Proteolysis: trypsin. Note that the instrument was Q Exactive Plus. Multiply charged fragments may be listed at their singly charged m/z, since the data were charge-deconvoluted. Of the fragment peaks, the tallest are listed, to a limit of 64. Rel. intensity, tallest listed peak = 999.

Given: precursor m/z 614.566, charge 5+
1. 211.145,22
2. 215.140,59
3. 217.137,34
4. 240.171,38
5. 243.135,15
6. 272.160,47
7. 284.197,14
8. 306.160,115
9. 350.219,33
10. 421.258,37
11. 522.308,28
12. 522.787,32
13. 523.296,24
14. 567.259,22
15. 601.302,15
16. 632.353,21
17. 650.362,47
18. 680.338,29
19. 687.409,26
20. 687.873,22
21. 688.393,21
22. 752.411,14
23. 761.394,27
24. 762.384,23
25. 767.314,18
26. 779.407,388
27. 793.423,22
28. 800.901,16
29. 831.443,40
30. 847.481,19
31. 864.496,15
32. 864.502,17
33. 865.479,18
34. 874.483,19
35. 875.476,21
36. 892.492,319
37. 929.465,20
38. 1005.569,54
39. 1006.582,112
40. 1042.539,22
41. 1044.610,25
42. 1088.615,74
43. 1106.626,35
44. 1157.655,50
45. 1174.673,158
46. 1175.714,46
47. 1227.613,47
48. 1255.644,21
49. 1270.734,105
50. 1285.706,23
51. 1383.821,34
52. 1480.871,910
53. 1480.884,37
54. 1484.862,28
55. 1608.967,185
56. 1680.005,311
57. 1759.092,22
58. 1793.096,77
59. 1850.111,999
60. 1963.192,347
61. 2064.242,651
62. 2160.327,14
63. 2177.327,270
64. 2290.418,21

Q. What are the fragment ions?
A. {"211.145": "internal-PI", "215.140": "internal-IT", "243.135": "internal-EL", "272.160": "internal-TLG", "284.197": "internal-LGL", "306.160": "y2+", "350.219": "b3+", "421.258": "b4+", "522.308": "b5+", "522.787": "y9++", "632.353": "b6-H2O+", "650.362": "b6+", "761.394": "b7-H2O+", "762.384": "b7-NH3+", "779.407": "b7+", "831.443": "y7+", "864.496": "a8+", "874.483": "b8-H2O+", "892.492": "b8+", "1005.569": "b9+", "1088.615": "b10-H2O+", "1106.626": "b10+", "1157.655": "y10+", "1270.734": "y11+", "1383.821": "y12+", "1480.871": "y13+", "1608.967": "y14+", "1680.005": "y15+", "1793.096": "y16+", "1850.111": "y17+", "1963.192": "y18+", "2064.242": "y19+", "2177.327": "y20+", "2290.418": "y21+"}

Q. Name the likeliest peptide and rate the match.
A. VLHATQELITLGLAKPILIGRPSVIEMR
Match confidence: 99%

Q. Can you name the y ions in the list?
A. y2, y7, y9, y10, y11, y12, y13, y14, y15, y16, y17, y18, y19, y20 and y21.

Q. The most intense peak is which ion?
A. Assignment for m/z 1850.111: y17+, i.e. the last 17 residues (GLAKPILIGRPSVIEMR), charge 1+.

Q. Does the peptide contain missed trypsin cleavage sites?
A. Missed sites: 0.